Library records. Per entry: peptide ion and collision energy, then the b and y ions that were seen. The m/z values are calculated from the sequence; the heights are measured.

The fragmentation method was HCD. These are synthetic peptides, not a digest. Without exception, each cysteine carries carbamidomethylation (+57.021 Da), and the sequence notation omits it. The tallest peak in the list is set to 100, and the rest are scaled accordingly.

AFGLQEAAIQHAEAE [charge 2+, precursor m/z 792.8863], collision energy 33
[148.060,9] y1
[219.113,35] b2
[276.134,100] b3
[348.140,1] y3
[389.218,10] b4
[419.177,1] y4
[517.277,3] b5
[556.236,35] y5
[583.801,1] b11++
[598.781,1] y11++
[619.320,1] b12++
[646.320,3] b6
[683.841,1] b13++
[684.295,9] y6
[717.357,3] b7
[788.394,2] b8
[797.379,9] y7
[868.416,11] y8
[901.478,1] b9
[939.453,13] y9
[1029.536,1] b10
[1068.496,12] y10
[1166.595,1] b11
[1196.554,6] y11
[1237.632,1] b12
[1309.638,1] y12
[1366.660,7] y13
[1366.675,7] b13

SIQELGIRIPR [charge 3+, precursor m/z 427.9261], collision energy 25
[175.119,1] y1
[201.123,5] b2
[272.172,1] y2
[327.724,1] y5++
[329.182,1] b3
[356.235,3] y6++
[385.256,1] y3
[412.777,4] y7++
[458.225,1] b4
[477.298,11] y8++
[541.327,100] y9++
[597.870,1] y10++

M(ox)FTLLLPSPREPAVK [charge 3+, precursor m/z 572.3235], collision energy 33
[147.113,32] y1
[159.113,1] y3++
[246.181,10] y2
[295.111,41] b2
[317.218,1] y3
[396.159,14] b3
[398.737,3] y7++
[414.271,14] y4
[442.253,3] y8++
[490.780,100] y9++
[509.243,3] b4
[547.322,51] y10++
[603.864,29] y11++
[622.327,2] b5
[660.406,25] y12++
[710.930,22] y13++
[784.464,3] y14++
[796.468,10] y7
[883.500,7] y8
[980.552,100] y9
[1093.636,12] y10
[1206.720,6] y11
[1319.805,1] y12

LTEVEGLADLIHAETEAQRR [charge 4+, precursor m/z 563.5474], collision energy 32
[175.119,5] y1
[215.139,24] b2
[344.182,11] b3
[366.520,6] y9+++
[380.707,3] y6++
[404.214,3] y10+++
[443.250,3] b4
[445.228,3] y7++
[480.251,5] y12+++
[480.746,12] y8++
[503.930,15] y13+++
[541.625,5] y14+++
[549.276,43] y9++
[560.632,19] y15+++
[603.646,3] y16+++
[605.818,23] y10++
[662.360,35] y11++
[719.873,50] y12++
[755.392,100] y13++
[811.934,14] y14++
[840.445,78] y15++
[896.952,6] b17++
[904.966,72] y16++
[954.500,17] y17++

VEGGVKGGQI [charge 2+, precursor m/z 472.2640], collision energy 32
[132.102,16] y1
[229.118,60] b2
[286.140,4] b3
[317.182,1] y3
[343.161,10] b4
[374.203,1] y4
[406.717,1] b9++
[422.730,1] y9++
[442.230,3] b5
[502.298,38] y5
[570.325,1] b6
[601.367,7] y6
[627.346,1] b7
[658.388,9] y7
[684.367,2] b8
[715.410,100] y8
[812.426,7] b9
[844.452,27] y9

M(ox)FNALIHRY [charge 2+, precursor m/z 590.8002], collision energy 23
[182.081,27] y1
[295.111,50] b2
[338.182,50] y2
[409.154,29] b3
[443.748,19] y7++
[475.241,100] y3
[480.191,46] b4
[500.263,60] b8++
[517.283,7] y8++
[588.325,100] y4
[593.275,44] b5
[701.409,61] y5
[706.359,21] b6
[772.446,53] y6
[843.418,27] b7
[886.489,82] y7
[1033.558,12] y8

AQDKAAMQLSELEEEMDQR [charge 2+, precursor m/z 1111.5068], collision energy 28
[175.119,7] y1
[200.103,15] b2
[303.178,100] y2
[315.130,19] b3
[418.204,13] y3
[443.225,22] b4
[514.262,38] b5
[549.245,18] y4
[585.299,38] b6
[678.288,17] y5
[716.340,31] b7
[807.330,27] y6
[844.398,22] b8
[936.373,26] y7
[954.445,47] y16++
[957.482,30] b9
[1011.959,37] y17++
[1044.514,7] b10
[1049.457,26] y8
[1173.557,8] b11
[1178.499,21] y9
[1265.531,71] y10
[1286.641,8] b12
[1378.615,42] y11
[1415.683,8] b13
[1506.674,27] y12
[1637.715,21] y13
[1708.752,17] y14

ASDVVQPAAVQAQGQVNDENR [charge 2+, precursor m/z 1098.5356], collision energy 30
[159.076,1] b2
[175.119,3] y1
[274.103,28] b3
[289.162,5] y2
[373.172,48] b4
[418.204,11] y3
[472.240,26] b5
[533.231,6] y4
[600.299,13] b6
[647.274,12] y5
[679.326,1] y12++
[697.352,1] b7
[746.343,8] y6
[750.363,2] y14++
[768.389,2] b8
[798.890,20] y15++
[839.426,5] b9
[862.919,3] y16++
[874.401,3] y7
[931.423,22] y8
[938.494,2] b10
[1059.481,12] y9
[1066.553,2] b11
[1130.518,21] y10
[1137.590,1] b12
[1258.577,28] y11
[1265.648,1] b13
[1357.646,21] y12
[1428.683,16] y13
[1499.720,6] y14
[1596.772,100] y15
[1724.831,14] y16
[1823.899,3] y17

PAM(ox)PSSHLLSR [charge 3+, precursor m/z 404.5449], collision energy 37
[169.097,58] b2
[175.119,58] y1
[262.151,33] y2
[313.193,38] y5++
[316.133,33] b3
[356.709,15] y6++
[375.235,80] y3
[400.225,15] y7++
[448.751,37] y8++
[488.319,100] y4
[522.269,17] y9++
[625.378,33] y5
[712.410,41] y6
[799.442,65] y7
[896.495,74] y8

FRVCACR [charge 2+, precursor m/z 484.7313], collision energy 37
[175.119,39] y1
[282.142,6] b4++
[283.612,1] y4++
[304.177,18] b2
[317.660,2] b5++
[335.150,5] y2
[403.245,7] b3
[406.187,19] y3
[411.197,9] y6++
[563.276,17] b4
[566.217,58] y4
[634.313,27] b5
[665.286,100] y5
[794.344,11] b6

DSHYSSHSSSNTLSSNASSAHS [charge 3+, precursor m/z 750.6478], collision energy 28
[243.109,22] y2
[340.125,17] b3
[401.178,5] y4
[407.659,11] b7++
[451.175,8] b8++
[488.210,17] y5
[503.188,8] b4
[531.247,7] y11++
[538.207,9] b10++
[559.247,14] y6
[595.229,37] b11++
[645.753,92] b12++
[673.290,24] y7
[702.295,38] b13++
[718.816,9] y15++
[745.811,27] b14++
[760.322,47] y8
[846.348,12] b16++
[847.354,100] y9
[881.867,17] b17++
[955.909,8] y19++
[960.438,27] y10
[1061.486,11] y11

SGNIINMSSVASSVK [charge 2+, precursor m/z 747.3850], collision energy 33
[145.061,10] b2
[147.113,9] y1
[246.181,4] y2
[259.104,100] b3
[333.213,8] y3
[372.188,52] b4
[420.245,18] y4
[448.231,1] y9++
[485.272,8] b5
[491.282,20] y5
[590.351,5] y6
[599.315,1] b6
[677.383,12] y7
[730.355,3] b7
[764.415,32] y8
[817.387,1] b8
[895.455,21] y9
[1009.498,65] y10
[1122.582,51] y11
[1235.666,4] y12